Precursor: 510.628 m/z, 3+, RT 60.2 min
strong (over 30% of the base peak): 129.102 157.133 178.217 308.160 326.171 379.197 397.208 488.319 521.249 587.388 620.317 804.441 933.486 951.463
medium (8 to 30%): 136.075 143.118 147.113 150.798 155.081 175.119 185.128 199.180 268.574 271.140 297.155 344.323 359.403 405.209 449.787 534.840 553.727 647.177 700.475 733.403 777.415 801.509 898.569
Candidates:
1. QAGVFEPTIVK[+114.0429]VK | 0.99
Modified residues: a diglycine remnant of ubiquitin on K11; Intensity explained: 18%
Ions assigned: [(147.113, "y1"), (488.319, "y3"), (587.388, "y4"), (700.475, "y5"), (801.509, "y6"), (898.569, "y7"), (449.787, "y7²⁺"), (129.102, "y1-H2O")]

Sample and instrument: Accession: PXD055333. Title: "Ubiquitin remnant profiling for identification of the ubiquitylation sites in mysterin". Sample origin: Homo sapiens. Digestion was done with trypsin. Mass spectrometer: Orbitrap Fusion Lumos. Fragmentation method: HCD.